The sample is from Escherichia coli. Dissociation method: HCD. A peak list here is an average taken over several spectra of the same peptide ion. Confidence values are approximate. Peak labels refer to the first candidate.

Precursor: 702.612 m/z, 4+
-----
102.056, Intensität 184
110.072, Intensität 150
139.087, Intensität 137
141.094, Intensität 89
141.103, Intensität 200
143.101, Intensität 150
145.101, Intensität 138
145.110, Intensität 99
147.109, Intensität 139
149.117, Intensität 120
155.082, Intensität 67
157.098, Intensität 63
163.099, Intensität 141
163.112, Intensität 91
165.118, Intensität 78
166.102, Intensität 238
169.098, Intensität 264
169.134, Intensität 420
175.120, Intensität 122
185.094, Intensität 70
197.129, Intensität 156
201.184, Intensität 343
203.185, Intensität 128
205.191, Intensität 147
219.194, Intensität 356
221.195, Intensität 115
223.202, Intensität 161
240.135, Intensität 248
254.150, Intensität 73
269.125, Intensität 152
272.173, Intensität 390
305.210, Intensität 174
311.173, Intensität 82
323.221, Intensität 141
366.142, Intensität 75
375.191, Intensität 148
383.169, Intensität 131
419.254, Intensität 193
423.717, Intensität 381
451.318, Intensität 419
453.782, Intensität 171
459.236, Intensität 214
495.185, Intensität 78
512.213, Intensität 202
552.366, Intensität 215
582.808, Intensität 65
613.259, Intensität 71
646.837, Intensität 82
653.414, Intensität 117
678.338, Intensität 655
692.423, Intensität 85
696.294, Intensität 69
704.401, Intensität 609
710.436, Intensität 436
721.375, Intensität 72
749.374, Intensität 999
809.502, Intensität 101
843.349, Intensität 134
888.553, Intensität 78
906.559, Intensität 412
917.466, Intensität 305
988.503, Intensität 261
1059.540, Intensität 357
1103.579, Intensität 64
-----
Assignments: 451.318: y1, 552.366: y2, 653.414: y3, 710.436: y4, 809.502: y5, 906.559: y6, 453.782: y6^2, 419.254: b1, 678.338: b4, 749.374: b5, 917.466: b7, 988.503: b8, 1059.540: b9, 692.423: y4-H2O, 888.553: y6-H2O, 721.375: a5, 240.135: internal APA, 254.150: internal PVG, 269.125: internal PGN, 311.173: internal APAA, 383.169: internal PGNN, 512.213: internal PGNNE, 613.259: internal PGNNET, 102.056: E immonium, 305.210: cleaved tag
Rank 1: (itraq8)-NSGDAPAAAPGNNETTEPVGTTK(itraq8) (confidence 99%)
Calculated monoisotopic mass: 2806.4195 Da | Share of listed intensity explained: 48% | From protein: Intermembrane phospholipid transport system binding protein MlaD (mlaD, P64604) | Residues: 161-183 | Species: Escherichia coli | Order taken from the database: S2-D4, P6-A7, P10-E17